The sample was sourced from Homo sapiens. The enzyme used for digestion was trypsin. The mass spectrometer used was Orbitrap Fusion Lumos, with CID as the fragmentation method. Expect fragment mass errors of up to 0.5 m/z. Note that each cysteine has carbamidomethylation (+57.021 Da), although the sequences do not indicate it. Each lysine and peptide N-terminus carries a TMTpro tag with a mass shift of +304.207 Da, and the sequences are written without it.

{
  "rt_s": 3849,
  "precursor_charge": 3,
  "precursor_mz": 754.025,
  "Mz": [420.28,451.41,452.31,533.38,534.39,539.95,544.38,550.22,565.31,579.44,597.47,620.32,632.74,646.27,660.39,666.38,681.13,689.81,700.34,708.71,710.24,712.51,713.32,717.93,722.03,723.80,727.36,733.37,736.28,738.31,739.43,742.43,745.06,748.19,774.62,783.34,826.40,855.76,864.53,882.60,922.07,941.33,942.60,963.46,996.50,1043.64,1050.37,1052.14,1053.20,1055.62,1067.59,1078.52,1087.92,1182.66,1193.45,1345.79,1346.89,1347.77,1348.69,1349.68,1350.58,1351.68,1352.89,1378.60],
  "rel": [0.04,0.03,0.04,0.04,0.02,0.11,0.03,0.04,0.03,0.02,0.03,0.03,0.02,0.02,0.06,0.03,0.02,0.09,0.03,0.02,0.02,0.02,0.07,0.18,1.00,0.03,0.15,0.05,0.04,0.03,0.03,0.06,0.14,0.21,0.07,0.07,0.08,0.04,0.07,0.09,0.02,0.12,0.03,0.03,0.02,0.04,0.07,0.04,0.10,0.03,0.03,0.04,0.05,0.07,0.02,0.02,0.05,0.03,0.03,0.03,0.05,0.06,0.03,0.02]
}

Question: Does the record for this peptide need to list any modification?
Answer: Nope.

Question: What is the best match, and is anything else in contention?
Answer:
  LDSYVNADHDLYCNTR (99%)

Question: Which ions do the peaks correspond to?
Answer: 748.19: parent-18^3 | 717.93: b(10)^2 | 941.33: y(7) | 539.95: y(8)^2 | 689.81: y(11)^2 | 882.60: b(5) | 826.40: y(6) | 713.32: y(5) | 783.34: b(4) | 1182.66: b(8) | 774.62: b(11)^2 | 660.39: b(9)^2 | 550.22: y(4) | 1043.64: b(15)^2 | 533.38: b(2) | 1078.52: y(8) | 620.32: b(3) | 597.47: y(9)^2 | 1067.59: b(7) | 996.50: b(6) | 1378.60: y(11) | 1193.45: y(9) | 922.07: y(15)^2 | 632.74: y(10)^2

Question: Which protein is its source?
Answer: Gem-associated protein 8 (GEMIN8, Q9NWZ8), residues 168 to 183.